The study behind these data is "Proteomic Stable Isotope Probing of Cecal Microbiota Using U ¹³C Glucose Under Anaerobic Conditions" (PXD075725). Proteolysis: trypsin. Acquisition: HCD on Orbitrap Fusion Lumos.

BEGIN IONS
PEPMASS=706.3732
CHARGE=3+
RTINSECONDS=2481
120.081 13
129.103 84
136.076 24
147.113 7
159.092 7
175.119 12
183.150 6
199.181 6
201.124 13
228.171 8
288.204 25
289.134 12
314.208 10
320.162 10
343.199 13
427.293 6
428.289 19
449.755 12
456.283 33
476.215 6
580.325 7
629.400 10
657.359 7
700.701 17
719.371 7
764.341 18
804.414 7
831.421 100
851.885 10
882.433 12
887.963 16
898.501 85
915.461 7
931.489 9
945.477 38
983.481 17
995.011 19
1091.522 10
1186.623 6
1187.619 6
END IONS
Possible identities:
1. KVDIPSYQC(cam)KPGDVIEIR: 99%
Calculated monoisotopic mass: 2116.0987 Da
Mass error: -0.4 ppm
Share of listed intensity explained: 69%
Bonds covered: 10 of 17
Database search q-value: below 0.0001
Neutral mass: 2116.098 Da
Residues the ladder does not order: P5-Q8, P11-D13, V14-E16
Fragment matches: immonium Y 136.076; y1 175.119; b2 228.171; y2 288.204; internal C(cam)K 289.134; b3 343.199; a4 428.289; y8 2+ 449.755; b4 456.283; internal PSYQ 476.215; y5 629.400; precursor-NH3 3+ 700.701; internal PSYQC(cam)K 764.341; y14 2+ 831.421; y15 2+ 887.963; y8 898.501; b16 2+ 915.461; b8 931.489; y16 2+ 945.477; y17 2+ 995.011; b9 1091.522; y10 1186.623; y10 isotope 1187.619